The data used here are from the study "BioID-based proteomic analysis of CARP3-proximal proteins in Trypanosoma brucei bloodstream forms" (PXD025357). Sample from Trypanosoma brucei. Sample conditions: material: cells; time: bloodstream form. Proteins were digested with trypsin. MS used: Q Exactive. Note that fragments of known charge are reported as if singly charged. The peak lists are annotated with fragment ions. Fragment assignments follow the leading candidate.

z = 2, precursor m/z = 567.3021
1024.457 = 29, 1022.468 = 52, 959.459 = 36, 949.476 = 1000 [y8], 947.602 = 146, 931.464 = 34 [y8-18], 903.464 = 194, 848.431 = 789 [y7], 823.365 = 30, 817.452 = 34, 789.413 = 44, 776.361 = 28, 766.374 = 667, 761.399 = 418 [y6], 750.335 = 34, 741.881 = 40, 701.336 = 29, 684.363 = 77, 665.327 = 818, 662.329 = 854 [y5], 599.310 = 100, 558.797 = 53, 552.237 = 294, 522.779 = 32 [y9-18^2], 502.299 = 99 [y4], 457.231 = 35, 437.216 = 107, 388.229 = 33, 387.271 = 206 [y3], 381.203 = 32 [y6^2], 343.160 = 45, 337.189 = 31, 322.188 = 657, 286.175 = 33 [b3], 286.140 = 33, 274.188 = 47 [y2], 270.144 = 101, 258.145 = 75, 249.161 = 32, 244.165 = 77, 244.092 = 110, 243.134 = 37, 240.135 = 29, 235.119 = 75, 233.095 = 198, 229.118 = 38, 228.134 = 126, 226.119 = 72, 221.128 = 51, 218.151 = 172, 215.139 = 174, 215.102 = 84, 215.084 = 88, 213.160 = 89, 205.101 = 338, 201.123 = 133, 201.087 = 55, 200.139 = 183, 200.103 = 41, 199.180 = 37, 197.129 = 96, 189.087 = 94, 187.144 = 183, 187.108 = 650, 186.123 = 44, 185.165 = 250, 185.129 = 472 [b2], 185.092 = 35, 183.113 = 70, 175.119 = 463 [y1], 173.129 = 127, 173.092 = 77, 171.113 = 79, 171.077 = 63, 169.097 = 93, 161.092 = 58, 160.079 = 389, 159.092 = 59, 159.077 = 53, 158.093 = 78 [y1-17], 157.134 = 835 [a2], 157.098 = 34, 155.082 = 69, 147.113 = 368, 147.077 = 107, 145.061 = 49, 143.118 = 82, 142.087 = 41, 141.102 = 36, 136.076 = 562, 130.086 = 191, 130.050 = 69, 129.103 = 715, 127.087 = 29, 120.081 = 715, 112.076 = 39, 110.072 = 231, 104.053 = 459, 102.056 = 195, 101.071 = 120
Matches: {"ALTSVC(+57.02)DIVR": "99%"}
Mods: carbamidomethylation on C6
Molecular formula: C47H84N14O16S
Precursor error: -1.2 ppm
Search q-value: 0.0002
Protein's organism: Trypanosoma brucei
Observed mass: 1132.590 Da
Stretches of unproven order: A1-L2